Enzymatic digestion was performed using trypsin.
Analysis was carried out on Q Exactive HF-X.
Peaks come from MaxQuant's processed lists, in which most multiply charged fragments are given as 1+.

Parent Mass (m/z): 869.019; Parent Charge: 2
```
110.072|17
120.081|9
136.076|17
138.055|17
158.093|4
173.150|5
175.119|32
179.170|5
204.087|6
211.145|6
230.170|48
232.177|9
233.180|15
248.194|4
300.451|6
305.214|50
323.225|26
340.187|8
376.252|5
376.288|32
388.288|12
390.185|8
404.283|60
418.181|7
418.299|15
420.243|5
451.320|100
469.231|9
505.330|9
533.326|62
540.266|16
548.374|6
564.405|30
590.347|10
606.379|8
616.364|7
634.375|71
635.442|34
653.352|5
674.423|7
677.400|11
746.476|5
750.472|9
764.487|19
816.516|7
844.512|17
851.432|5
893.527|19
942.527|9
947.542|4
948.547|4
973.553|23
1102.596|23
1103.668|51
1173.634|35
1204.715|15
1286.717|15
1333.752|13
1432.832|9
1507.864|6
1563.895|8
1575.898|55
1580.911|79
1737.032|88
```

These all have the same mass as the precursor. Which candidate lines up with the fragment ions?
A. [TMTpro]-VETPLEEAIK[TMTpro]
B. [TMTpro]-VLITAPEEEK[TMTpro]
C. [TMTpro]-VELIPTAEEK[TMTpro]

A

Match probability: 0.99
Annotation: 211.145 -> int(PL), 305.214 -> intact tag, 340.187 -> int(PLE), 376.288 -> a1, 404.283 -> b1, 451.320 -> y1, 469.231 -> int(PLEE), 505.330 -> a2, 533.326 -> b2, 540.266 -> int(PLEEA), 564.405 -> y2, 606.379 -> a3, 616.364 -> b3-H2O, 634.375 -> b3, 635.442 -> y3, 653.352 -> int(PLEEAI), 746.476 -> y4-H2O, 764.487 -> y4, 816.516 -> a5, 844.512 -> b5, 893.527 -> y5, 973.553 -> b6, 1102.596 -> b7, 1103.668 -> y7, 1173.634 -> b8, 1204.715 -> y8, 1286.717 -> b9, 1333.752 -> y9, 1737.032 -> p